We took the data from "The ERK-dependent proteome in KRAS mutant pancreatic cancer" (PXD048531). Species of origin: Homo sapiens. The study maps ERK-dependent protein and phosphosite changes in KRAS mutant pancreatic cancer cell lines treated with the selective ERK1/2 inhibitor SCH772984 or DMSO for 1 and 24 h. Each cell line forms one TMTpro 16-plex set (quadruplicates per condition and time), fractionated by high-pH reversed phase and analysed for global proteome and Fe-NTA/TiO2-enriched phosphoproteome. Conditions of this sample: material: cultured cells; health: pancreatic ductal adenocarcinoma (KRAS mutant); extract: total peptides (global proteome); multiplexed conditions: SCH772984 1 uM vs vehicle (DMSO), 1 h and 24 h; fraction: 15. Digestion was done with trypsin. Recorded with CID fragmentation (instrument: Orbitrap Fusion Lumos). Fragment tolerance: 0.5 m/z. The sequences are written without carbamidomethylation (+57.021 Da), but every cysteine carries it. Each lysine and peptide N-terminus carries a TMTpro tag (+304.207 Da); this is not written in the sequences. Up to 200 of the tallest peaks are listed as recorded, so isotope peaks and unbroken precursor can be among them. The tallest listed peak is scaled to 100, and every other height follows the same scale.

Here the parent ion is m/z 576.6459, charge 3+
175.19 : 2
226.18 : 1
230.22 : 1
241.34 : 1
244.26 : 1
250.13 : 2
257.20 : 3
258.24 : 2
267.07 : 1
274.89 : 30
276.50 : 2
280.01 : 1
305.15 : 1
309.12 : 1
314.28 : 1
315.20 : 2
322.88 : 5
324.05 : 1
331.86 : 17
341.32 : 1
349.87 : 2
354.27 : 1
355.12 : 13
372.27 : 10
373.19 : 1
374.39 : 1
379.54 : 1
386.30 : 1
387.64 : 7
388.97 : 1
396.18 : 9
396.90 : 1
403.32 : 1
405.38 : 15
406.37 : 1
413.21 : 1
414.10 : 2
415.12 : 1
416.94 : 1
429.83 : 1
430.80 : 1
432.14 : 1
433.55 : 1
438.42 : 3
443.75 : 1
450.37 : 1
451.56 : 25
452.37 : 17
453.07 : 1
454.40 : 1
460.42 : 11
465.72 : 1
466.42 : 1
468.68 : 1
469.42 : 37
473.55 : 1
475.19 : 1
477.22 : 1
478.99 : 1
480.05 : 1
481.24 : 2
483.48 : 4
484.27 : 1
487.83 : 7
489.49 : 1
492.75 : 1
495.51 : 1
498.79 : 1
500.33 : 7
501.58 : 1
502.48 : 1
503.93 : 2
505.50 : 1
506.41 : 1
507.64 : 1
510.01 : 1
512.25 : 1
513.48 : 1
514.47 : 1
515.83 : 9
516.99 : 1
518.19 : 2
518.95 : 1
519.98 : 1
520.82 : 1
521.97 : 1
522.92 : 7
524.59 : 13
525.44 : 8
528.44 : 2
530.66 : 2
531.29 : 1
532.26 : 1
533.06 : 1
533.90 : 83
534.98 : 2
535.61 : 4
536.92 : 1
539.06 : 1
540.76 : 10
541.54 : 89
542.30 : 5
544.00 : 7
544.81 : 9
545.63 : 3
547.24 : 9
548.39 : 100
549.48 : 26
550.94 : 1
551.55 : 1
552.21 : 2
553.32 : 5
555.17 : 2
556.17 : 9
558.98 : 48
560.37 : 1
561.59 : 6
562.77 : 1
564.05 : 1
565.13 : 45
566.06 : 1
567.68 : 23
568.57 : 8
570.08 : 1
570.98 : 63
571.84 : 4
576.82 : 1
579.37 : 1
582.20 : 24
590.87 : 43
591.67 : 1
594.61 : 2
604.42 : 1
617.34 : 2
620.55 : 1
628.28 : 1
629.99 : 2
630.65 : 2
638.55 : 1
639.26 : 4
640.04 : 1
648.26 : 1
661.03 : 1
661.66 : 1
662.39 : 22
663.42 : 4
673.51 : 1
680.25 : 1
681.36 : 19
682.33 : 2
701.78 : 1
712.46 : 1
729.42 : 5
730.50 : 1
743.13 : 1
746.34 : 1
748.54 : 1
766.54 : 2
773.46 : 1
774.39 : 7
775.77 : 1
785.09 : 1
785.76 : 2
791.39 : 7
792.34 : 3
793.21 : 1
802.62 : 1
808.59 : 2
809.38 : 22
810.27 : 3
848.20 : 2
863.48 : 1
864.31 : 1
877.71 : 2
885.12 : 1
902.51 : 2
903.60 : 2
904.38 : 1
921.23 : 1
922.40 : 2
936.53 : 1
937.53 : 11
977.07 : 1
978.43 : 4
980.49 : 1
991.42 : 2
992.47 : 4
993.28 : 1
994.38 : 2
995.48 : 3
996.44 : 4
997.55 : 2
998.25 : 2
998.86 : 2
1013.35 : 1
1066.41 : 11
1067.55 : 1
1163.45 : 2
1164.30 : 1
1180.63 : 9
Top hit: M[Oxidation]TQQQENPK (high, 99%)
Modified residues: oxidation on M1
Matched intensity: 47%
Bond coverage: 6 of 8
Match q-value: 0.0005
Source protein: Protein flightless-1 homolog (FLII, Q13045)
Precursor neutral mass: 1726.916 Da
What each peak is: 274.89: y2²⁺ | 331.86: y3²⁺ | 396.18: y4²⁺ or b4-H2O²⁺ | 405.38: b4²⁺ | 460.42: y5²⁺ or b5-H2O²⁺ | 469.42: b5²⁺ | 524.59: y6²⁺ | 533.90: b6²⁺ | 548.39: y2 | 549.48: y2 13C | 553.32: b2 | 570.98: p-H2O³⁺ | 590.87: b7²⁺ | 662.39: y3 | 681.36: b3 | 682.33: b3 13C | 809.38: b4 | 810.27: b4 13C | 937.53: b5 | 1066.41: b6 | 1067.55: b6 13C | 1180.63: b7